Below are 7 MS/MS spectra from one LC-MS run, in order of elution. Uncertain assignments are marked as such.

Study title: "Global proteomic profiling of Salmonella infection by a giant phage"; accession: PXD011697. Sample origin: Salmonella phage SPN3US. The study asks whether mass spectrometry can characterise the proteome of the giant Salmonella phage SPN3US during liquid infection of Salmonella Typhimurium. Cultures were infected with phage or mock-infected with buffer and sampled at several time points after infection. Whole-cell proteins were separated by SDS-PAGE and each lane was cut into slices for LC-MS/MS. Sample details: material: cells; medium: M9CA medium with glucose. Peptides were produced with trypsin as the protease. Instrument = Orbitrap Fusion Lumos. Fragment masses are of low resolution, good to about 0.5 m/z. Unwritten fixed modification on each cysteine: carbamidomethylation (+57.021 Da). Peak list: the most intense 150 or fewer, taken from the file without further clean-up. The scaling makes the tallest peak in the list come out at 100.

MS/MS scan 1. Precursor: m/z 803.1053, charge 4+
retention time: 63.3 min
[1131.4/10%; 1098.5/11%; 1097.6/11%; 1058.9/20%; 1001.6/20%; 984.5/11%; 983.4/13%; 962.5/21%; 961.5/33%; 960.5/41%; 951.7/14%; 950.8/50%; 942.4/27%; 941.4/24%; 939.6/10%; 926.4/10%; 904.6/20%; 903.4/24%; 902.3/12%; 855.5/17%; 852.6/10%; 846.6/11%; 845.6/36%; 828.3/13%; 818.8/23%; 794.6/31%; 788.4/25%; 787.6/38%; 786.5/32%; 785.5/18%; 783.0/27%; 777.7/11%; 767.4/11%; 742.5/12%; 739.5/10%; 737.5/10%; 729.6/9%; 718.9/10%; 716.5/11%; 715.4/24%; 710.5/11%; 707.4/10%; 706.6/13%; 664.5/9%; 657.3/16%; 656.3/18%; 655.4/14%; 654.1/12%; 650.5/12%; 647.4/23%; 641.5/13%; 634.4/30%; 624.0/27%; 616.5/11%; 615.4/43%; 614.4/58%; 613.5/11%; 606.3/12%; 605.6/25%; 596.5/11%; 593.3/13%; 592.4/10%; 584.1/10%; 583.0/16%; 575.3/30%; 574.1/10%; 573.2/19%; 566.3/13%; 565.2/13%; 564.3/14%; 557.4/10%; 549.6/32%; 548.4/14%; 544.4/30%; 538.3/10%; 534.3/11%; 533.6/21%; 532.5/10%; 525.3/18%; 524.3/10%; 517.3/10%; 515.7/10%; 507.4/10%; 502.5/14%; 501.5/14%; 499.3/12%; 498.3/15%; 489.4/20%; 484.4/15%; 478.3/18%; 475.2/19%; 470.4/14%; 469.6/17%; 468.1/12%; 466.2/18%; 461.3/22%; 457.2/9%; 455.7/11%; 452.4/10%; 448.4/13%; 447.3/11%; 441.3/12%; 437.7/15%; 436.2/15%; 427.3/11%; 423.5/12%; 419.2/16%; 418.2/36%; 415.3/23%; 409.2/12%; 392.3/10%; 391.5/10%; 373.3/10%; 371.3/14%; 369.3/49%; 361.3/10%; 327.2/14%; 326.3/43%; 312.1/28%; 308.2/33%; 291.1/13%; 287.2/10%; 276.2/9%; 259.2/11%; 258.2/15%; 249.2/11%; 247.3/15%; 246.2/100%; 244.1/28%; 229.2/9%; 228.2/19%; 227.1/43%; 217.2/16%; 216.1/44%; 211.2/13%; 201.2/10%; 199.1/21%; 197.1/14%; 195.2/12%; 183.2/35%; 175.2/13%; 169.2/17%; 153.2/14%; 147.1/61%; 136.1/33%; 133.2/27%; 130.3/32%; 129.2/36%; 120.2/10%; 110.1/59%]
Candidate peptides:
1) CM(diox)QMAM(ox)HGVDTPIDYLNSHGTSTPVGDVK, tentative
2) CMQM(diox)AM(ox)HGVDTPIDYLNSHGTSTPVGDVK, speculative
Annotated peaks for the first candidate:
y2	246.2
y1	147.1
imm(H)	110.1
y6	614.4
y18++	950.8
y10	960.5
y16++	845.6
y4	418.2
y1-H2O	129.2
imm(Y)	136.1
y18+++	634.4
y7	715.4
y9	903.4
y14++	706.6
b5	654.1
y7 M+1	716.5
y11	1097.6
y5	517.3
y3	361.3

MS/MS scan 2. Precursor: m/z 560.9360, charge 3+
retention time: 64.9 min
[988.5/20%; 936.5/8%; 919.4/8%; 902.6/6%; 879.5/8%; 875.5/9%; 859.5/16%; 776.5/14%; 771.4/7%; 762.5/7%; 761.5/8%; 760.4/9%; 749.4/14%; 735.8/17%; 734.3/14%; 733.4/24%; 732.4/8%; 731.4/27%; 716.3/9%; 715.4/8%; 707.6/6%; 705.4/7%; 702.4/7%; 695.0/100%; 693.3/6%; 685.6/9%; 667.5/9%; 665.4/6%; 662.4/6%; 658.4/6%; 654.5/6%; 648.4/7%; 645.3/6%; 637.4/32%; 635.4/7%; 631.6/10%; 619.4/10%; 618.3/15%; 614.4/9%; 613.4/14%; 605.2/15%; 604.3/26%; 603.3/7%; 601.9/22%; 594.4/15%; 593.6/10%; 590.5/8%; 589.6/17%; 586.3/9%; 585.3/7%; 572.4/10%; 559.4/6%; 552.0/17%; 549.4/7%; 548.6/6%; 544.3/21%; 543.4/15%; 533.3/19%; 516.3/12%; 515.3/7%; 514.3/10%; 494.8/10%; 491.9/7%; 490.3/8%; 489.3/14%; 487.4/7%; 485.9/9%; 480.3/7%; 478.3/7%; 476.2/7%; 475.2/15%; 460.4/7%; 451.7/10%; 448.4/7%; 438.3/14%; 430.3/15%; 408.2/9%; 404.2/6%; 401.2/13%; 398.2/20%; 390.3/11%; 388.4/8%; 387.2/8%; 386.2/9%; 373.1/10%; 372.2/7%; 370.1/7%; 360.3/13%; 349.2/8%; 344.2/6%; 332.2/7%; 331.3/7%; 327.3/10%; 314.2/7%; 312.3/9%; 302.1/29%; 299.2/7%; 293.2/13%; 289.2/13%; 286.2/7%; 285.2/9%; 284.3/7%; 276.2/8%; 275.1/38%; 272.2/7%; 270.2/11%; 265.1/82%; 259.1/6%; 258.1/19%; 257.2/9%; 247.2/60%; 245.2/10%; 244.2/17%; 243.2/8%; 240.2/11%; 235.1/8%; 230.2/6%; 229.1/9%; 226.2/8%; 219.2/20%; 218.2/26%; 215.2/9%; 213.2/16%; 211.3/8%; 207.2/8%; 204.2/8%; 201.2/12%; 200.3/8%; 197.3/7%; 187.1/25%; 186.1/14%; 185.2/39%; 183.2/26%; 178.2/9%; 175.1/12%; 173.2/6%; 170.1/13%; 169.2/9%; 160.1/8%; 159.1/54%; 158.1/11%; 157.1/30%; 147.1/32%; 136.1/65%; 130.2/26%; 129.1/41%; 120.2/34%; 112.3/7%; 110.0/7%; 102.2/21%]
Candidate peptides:
1) (ac)-SYDADVEKLEEAAAK, fair
Annotated peaks:
y13++	695.0
a2	265.1
imm(Y)	136.1
y1-H2O	129.1
b2-H2O	275.1
y12++	637.4
y1	147.1
y7	731.4
y2	218.2
y11++	601.9
y10++	544.3
y9	988.5
y8	859.5
y8++	430.3
y6	618.3
y5	489.3
y14++	776.5
b2	293.2
y3	289.2
y4	360.3
y2-NH3	201.2
y9++	494.8
b3	408.2
y3-NH3	272.2
b6	693.3

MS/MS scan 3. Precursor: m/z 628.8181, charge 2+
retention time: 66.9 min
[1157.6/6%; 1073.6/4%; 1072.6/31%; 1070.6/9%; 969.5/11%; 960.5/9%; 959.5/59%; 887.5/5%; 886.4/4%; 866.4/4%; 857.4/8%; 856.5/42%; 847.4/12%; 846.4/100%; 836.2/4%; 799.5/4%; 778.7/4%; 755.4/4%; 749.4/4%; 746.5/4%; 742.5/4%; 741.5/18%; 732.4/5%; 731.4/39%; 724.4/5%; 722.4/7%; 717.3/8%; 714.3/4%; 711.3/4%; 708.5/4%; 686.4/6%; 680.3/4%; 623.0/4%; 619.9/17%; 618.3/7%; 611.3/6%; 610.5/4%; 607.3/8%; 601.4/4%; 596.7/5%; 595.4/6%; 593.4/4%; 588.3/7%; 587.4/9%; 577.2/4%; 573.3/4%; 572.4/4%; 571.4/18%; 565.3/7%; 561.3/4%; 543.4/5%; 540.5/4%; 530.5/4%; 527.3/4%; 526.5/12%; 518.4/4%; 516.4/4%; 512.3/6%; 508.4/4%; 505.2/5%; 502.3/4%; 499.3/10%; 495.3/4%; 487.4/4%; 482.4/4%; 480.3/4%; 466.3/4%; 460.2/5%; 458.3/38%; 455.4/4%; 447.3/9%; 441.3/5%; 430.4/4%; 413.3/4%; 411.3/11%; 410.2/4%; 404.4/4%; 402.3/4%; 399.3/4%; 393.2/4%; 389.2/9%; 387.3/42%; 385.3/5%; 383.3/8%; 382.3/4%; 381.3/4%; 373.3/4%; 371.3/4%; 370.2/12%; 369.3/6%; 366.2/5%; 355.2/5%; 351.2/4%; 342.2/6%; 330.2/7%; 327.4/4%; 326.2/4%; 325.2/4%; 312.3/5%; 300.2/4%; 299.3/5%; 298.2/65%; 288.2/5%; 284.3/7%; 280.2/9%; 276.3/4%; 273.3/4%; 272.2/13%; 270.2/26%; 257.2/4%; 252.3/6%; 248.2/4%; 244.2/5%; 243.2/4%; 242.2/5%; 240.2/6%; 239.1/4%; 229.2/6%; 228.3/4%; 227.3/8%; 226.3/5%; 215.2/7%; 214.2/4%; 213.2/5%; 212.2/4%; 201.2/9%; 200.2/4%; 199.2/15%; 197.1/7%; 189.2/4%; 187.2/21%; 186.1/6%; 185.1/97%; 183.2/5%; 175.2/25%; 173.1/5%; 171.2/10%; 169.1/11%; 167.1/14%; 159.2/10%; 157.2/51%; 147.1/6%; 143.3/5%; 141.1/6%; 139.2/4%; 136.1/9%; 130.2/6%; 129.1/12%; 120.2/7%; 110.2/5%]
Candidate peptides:
1) (ac)-AALIDCLAPDR, good
Annotated peaks:
y7	846.4
b2	185.1
b3	298.2
y8	959.5
a2	157.2
y3	387.3
y6	731.4
y4	458.3
y9	1072.6
a3	270.2
y1	175.2
y5	571.4
prec-H2O++	619.9
b2-H2O	167.1
y2-H2O	272.2
y3-NH3	370.2
y7 M+1	847.4
b4	411.3
y8 M+1	960.5
b3-H2O	280.2
a4	383.3
b6	686.4
y4-NH3	441.3
y6 M+1	732.4
y9 M+1	1073.6
y6-NH3	714.3
y3-NH3 M+1	371.3
b4-H2O	393.2
b7	799.5

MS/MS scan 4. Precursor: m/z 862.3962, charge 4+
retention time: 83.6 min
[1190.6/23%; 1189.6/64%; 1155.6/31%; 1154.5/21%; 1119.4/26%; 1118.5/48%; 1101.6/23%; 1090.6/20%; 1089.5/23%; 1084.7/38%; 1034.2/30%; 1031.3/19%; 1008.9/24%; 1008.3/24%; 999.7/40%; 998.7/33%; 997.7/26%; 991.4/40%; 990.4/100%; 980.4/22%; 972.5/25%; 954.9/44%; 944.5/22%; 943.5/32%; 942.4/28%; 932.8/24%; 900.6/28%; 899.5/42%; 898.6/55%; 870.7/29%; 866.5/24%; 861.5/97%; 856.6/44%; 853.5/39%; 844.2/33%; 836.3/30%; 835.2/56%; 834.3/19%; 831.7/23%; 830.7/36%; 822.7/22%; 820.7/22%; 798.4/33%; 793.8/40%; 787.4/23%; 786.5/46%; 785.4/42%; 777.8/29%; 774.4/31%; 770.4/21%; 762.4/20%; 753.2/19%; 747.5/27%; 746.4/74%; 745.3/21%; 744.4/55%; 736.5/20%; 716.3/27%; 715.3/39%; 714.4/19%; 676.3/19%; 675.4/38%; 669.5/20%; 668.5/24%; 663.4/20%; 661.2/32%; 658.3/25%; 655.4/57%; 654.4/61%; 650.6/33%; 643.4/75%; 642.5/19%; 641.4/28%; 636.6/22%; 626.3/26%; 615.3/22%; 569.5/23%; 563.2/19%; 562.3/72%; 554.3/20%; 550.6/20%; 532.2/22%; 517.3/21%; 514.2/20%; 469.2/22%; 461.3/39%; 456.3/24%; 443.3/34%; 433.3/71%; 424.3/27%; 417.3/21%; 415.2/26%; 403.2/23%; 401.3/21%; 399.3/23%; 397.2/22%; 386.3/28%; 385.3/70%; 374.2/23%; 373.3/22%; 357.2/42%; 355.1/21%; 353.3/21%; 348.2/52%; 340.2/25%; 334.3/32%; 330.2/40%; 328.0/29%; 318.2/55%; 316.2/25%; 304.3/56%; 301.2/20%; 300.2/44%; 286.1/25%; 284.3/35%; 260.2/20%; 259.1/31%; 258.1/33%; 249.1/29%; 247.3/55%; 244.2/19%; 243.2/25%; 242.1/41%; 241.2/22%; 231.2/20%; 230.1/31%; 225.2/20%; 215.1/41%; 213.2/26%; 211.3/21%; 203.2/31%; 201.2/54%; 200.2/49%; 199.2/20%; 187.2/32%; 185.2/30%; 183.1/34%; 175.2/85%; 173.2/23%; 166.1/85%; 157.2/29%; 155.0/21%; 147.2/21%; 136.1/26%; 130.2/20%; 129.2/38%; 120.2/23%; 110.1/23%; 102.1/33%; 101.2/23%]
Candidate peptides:
1) VM(ox)TLAESMTEHPELTAEEIQAQEDAIEEER picked at isotope +1, firm
Annotated peaks:
y8	990.4
y1	175.2
b6-H2O	643.4
y6	746.4
y4	562.3
y3	433.3
y10	1189.6
y2	304.3
b3	348.2
y9	1118.5
y8 M+1	991.4
b3-H2O	330.2
b4	461.3
y5	675.4
b4-H2O	443.3
b15++	844.2
y1-H2O	157.2
y6 M+1	747.5
y9 M+1	1119.4
y5-NH3	658.3
y8-H2O or y25+++	972.5
y10 M+1	1190.6
imm(H)	110.1
b9	980.4
y4 M+1	563.2
y5 M+1	676.3

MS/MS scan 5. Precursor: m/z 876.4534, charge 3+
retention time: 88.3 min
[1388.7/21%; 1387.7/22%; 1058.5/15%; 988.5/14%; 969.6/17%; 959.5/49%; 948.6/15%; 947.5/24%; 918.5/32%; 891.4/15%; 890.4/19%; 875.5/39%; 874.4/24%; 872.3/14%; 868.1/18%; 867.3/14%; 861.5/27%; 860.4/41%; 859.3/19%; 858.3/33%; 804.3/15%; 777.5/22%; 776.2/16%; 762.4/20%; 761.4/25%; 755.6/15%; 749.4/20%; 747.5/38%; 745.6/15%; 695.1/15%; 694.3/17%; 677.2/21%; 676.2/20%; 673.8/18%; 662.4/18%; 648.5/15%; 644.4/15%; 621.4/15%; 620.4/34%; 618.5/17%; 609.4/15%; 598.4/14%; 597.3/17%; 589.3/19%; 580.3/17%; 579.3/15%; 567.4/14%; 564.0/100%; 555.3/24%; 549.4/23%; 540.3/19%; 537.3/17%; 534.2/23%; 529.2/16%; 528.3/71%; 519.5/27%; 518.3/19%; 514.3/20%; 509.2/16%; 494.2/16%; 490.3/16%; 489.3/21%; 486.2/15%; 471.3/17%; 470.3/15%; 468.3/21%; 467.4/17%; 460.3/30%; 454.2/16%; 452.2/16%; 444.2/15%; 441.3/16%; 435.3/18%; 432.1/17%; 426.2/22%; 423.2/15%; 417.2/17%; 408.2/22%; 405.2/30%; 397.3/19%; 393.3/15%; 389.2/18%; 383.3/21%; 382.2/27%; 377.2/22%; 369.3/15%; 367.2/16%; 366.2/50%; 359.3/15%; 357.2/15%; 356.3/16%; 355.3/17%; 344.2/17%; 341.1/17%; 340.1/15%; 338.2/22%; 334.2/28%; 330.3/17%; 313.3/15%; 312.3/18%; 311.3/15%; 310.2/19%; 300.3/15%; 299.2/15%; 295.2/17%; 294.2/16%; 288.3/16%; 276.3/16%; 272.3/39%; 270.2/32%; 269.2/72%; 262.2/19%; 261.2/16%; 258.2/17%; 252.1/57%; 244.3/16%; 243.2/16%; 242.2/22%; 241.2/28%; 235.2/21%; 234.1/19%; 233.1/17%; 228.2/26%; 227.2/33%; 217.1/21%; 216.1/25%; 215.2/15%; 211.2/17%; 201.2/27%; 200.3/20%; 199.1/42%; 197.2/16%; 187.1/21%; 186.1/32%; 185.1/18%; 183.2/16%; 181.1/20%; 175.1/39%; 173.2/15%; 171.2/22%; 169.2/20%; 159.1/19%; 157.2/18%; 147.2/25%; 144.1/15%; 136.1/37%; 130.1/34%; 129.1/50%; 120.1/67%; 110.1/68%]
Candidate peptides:
1) GGHNPLEAAAHAIPVLMGPHTFNFK picked at isotope +1, firm
Annotated peaks:
b12++	564.0
b11++	528.3
imm(H)	110.1
imm(F)	120.1
b3	252.1
b4	366.2
y1-H2O	129.1
b13++	620.4
b10	918.5
y1	147.2
y8	947.5
y4	555.3
y3	408.2
y12	1387.7
y12 M+1	1388.7
y7 or y16++	890.4
b3-H2O	234.1
y12++	694.3
y2	294.2
b4 M+1	367.2
y8 M+1	948.6

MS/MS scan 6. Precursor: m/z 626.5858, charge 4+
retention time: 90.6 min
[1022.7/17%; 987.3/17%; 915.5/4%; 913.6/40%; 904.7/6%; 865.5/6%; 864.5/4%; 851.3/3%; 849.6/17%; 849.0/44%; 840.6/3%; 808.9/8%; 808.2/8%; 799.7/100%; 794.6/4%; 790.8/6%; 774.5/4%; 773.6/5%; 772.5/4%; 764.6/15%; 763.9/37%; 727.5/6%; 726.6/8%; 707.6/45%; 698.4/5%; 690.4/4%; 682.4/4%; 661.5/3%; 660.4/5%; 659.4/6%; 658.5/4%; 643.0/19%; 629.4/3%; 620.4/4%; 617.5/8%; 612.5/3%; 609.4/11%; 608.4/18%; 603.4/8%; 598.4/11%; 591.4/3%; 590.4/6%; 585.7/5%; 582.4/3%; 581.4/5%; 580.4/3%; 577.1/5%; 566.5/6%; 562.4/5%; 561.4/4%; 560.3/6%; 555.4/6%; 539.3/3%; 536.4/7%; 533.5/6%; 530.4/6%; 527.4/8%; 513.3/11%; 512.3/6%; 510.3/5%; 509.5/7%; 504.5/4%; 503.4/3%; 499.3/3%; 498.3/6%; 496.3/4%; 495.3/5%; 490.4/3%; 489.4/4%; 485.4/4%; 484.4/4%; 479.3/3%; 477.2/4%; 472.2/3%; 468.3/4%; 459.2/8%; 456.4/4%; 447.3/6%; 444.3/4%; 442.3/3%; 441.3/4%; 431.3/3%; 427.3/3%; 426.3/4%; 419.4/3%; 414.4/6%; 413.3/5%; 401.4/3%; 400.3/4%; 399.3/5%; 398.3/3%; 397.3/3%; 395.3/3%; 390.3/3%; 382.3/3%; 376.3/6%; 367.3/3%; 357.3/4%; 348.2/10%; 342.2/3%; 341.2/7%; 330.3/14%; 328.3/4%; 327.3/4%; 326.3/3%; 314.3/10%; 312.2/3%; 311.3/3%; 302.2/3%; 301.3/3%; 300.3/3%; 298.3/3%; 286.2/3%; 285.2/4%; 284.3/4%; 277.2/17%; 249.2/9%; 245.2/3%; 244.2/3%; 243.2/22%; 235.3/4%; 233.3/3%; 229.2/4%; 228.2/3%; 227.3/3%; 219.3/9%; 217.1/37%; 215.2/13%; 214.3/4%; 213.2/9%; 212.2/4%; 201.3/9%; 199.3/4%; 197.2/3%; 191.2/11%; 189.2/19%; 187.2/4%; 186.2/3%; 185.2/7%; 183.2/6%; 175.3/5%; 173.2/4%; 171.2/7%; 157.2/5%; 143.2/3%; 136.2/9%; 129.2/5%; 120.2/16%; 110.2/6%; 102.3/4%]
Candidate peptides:
1) SELEAFEVALENVRPTVEVKSR picked at isotope +1, firm
Annotated peaks:
y14++	799.7
y12++	707.6
y15++	849.0
y16++	913.6
y13++	763.9
b2	217.1
a2	189.2
y11++	643.0
y18++	1022.7
y17++	987.3
imm(F)	120.2
b3	330.3
b4	459.2
y4	489.4
y8	915.5
y3	390.3

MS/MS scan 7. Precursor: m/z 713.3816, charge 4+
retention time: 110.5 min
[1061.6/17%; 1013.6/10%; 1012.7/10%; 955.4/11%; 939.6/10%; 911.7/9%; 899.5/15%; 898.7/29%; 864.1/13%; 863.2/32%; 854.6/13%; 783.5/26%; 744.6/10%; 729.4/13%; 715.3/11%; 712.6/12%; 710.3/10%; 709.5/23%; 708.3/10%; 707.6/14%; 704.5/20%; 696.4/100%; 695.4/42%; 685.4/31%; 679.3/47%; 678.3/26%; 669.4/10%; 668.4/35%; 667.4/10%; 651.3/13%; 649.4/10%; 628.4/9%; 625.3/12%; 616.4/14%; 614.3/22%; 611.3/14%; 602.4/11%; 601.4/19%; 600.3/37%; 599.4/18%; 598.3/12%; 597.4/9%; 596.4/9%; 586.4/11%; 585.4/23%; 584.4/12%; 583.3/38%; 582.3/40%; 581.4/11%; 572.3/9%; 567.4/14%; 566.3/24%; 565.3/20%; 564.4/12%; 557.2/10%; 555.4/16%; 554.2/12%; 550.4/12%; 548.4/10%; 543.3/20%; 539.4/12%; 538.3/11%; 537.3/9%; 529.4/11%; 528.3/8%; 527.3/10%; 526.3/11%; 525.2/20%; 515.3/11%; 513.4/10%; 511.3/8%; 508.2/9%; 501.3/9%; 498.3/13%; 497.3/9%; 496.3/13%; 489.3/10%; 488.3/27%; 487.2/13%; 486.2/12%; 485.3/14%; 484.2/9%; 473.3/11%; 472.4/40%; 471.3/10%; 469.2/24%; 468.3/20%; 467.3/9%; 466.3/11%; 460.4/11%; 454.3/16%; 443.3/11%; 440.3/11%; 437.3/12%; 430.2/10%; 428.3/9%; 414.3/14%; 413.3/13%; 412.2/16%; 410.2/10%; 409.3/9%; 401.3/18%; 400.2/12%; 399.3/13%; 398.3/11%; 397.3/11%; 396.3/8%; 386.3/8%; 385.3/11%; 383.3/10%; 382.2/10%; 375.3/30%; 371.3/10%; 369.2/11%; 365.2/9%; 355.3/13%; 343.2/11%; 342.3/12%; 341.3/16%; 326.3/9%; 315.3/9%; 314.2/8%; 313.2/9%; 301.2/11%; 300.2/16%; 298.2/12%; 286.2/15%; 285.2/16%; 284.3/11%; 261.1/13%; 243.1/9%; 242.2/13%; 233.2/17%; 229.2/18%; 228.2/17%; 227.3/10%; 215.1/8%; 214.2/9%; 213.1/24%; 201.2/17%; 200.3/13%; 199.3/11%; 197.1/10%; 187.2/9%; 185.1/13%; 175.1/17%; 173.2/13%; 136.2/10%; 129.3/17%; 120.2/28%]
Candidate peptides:
1) LFNLIQPDIACFGEKDFQQLALIR picked at isotope +1, firm
Annotated peaks:
y6-H2O	695.4
y4	472.4
y14++	863.2
b3	375.3
y15++	898.7
imm(F)	120.2
b4	488.3
y12++	709.5
y5	585.4
y3	401.3
y1	175.1
b6	729.4
b2	261.1
y4 M+1	473.3
y5 M+1	586.4
b4 M+1	489.3
y17++	1012.7